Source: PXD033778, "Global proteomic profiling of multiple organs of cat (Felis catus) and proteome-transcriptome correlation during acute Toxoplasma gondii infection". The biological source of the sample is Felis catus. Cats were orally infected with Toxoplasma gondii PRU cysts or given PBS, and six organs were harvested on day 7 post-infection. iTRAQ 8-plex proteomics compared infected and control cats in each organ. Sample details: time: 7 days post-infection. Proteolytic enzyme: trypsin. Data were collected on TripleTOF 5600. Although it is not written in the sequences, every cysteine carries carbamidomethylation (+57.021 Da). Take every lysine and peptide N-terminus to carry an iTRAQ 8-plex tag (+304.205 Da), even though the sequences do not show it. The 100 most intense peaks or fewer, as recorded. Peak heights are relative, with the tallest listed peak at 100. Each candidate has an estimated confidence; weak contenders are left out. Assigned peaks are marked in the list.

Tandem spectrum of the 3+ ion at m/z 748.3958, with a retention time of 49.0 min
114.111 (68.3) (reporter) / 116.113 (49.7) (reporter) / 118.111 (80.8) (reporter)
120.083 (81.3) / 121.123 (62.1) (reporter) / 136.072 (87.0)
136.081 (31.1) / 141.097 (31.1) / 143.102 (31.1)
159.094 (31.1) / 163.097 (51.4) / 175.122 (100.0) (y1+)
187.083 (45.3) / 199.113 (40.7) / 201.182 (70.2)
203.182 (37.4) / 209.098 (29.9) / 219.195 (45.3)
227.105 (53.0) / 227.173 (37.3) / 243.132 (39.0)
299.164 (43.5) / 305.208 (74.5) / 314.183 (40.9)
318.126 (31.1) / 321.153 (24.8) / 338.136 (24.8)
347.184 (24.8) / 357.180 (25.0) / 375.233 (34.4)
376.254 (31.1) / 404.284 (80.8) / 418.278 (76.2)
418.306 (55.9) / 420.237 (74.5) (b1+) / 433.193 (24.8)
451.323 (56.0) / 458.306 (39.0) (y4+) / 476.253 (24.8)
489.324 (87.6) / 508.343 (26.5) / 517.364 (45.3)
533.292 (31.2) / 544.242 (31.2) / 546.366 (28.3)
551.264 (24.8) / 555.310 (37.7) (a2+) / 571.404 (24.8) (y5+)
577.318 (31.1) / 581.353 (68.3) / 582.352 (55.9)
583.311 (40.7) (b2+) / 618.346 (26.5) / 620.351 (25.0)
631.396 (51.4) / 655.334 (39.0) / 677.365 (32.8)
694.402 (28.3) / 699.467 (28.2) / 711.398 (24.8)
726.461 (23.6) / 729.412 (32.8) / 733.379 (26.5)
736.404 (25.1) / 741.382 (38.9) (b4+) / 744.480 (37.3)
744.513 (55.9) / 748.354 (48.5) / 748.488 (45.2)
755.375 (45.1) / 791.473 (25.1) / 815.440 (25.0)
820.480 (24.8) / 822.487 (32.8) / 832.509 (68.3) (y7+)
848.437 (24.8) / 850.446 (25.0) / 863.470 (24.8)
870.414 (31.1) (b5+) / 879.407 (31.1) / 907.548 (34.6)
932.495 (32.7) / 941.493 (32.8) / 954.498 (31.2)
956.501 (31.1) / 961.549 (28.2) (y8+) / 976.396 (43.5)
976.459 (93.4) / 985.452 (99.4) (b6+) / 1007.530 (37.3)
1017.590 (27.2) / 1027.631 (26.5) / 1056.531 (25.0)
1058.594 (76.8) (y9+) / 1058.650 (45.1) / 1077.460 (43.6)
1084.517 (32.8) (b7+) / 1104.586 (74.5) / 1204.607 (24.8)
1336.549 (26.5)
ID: DYTGEDVTPENFLAVLR
Estimated confidence: strong, 90%
PTMs: only the fixed ones
Formula: C93[13C]7H155N24[15N]O33
Calculated mass: 2242.1424 Da
Intensity explained: 22%
Backbone bonds with an ion: 12 of 16
Organism: Felis catus
Stretches of unproven order: T3-G4, N11-F12, A14-L16